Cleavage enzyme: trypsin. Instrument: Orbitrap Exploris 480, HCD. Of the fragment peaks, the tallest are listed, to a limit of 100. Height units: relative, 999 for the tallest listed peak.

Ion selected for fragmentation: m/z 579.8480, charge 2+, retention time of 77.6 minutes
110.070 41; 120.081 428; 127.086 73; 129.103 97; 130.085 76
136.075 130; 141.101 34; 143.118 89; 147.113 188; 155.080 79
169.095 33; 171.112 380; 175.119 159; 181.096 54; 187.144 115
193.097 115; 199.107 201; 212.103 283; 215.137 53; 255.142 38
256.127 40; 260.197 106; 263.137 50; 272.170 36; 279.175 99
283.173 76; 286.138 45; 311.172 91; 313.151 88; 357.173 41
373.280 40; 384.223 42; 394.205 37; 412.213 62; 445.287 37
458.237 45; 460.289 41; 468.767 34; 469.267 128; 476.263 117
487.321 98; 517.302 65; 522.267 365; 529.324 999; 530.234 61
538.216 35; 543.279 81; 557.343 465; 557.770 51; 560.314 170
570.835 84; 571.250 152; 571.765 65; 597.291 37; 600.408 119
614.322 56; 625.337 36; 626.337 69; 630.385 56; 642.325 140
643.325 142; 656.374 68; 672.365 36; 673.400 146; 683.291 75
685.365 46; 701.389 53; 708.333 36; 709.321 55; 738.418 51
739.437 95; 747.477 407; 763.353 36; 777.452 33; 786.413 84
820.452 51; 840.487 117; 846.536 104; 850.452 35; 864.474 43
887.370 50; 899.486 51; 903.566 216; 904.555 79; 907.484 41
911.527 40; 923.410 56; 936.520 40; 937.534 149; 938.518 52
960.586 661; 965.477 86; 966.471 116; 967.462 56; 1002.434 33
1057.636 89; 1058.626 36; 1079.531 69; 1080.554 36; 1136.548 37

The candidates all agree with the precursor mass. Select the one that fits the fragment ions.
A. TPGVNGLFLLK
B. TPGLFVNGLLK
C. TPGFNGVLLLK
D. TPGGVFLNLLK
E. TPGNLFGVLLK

The answer is D. Matched fragment ions of the b and y series: 11 for A, 11 for B, 11 for C, 18 for D and 11 for E.

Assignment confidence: 99%
Annotated peaks:
mz,ion
147.113,y1 +K
260.197,y2 +L
373.280,y3 +L
487.321,y4 +N
600.408,y5 +L
747.477,y6 +F
846.536,y7 +V
903.566,y8 +G
960.586,y9 +G
1057.636,y10 +P
529.324,y10(2+)
199.107,b2 +TP
256.127,b3 +G
313.151,b4 +G
412.213,b5 +V
672.365,b7 +FL
786.413,b8 +N
899.486,b9 +L
129.103,y1-H2O
130.085,y1-NH3
181.096,b2-H2O
394.205,b5-H2O
171.112,a2
384.223,a5
570.835,parent-H2O(2+)
127.086,int PG-CO
155.080,int PG
212.103,int PGG
311.172,int PGGV
458.237,int PGGVF
120.081,imm. F
Apparently also in the isolation window: DYLHLPPEIVPATLR (3+, m/z 578.66): y1 175.119, y4 460.289, y5 557.343, b5 642.325, b8 965.477